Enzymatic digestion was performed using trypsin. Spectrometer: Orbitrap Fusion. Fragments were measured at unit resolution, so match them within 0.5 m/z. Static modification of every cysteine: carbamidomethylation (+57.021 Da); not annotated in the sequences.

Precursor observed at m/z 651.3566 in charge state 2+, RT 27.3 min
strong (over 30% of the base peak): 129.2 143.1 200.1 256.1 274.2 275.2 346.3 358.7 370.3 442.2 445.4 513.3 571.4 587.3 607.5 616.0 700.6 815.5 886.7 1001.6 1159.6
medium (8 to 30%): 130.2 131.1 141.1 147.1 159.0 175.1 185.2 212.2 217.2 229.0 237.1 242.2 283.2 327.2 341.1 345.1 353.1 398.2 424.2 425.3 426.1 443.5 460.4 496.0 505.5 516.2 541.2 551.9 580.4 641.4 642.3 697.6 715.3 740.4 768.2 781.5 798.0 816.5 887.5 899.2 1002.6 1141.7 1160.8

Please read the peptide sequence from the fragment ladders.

The precursor sits at m/z 651.3566 with charge 2+, so the neutral mass is 1300.699 Da.

Start at 19.018 (water plus a proton) and follow the y series from the C-terminus:
y1 147.1: +128.1 = K/Q
y2 275.2: +128.1 = K/Q
y3 346.3: +71.1 = A
y4 445.4: +99.1 = V
y6 587.3: +141.9 = tentatively A + A
y7 700.6: +113.3 = L/I
y8 815.5: +114.9 = D
y9 886.7: +71.2 = A
y10 1001.6: +114.9 = D
y12 1159.6: +158.0 = a gap consistent with A + S, or G + T
MH+ minus the last y ion: 142.1 = tentatively A + A

Series: b; read from: N-terminus; start: a proton (1.007):
b2 143.1: +142.1 = tentatively A + A
b3 200.1: +57.0 = G
b ion 715.3: +515.2 = an unresolved gap

Given the precursor mass, the b ion at 200.1 and the y ion at 1001.6 break bonds that are 101.0 apart: T

Partial sequence: [142.1]GTDADL[141.9]VA(K/Q)(K/Q). Read L as L or I.

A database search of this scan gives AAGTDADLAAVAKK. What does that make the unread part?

AA weighs 142.074, for the gap of 142.1.
AA weighs 142.074, for the gap of 141.9.
The peptide's calculated mass is 1300.699 Da.

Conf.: near certain, 99%
What each peak is: 147.1 = y1; 275.2 = y2; 346.3 = y3; 445.4 = y4; 587.3 = y6; 700.6 = y7; 815.5 = y8; 886.7 = y9; 1001.6 = y10; 551.9 = y11++; 1159.6 = y12; 580.4 = y12++; 616.0 = y13++; 143.1 = b2; 200.1 = b3; 715.3 = b8; 129.2 = y1-H2O; 283.2 = b4-H2O; 398.2 = b5-H2O; 816.5 = y8 isotope; 887.5 = y9 isotope; 1002.6 = y10 isotope; 1160.8 = y12 isotope